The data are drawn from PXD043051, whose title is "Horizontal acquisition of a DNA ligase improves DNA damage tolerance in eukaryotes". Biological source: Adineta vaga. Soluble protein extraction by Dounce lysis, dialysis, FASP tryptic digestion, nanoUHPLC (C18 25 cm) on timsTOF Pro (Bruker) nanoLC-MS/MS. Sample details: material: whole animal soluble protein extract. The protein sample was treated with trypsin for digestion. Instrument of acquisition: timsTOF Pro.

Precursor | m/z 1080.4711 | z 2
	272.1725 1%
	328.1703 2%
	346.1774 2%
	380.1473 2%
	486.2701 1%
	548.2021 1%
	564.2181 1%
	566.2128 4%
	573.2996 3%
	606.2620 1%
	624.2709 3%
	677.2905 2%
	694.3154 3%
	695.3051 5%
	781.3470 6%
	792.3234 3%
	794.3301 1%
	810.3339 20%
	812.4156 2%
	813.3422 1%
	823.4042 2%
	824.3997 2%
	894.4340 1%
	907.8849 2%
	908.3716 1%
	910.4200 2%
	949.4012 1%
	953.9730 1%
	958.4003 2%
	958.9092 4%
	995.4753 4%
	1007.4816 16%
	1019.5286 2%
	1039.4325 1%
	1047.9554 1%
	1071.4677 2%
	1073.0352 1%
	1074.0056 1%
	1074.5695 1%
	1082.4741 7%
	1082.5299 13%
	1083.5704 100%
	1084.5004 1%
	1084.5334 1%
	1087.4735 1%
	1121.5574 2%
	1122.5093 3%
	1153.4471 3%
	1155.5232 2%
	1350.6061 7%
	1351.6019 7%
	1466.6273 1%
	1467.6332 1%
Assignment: unknown
Precursor neutral mass: 2158.928 Da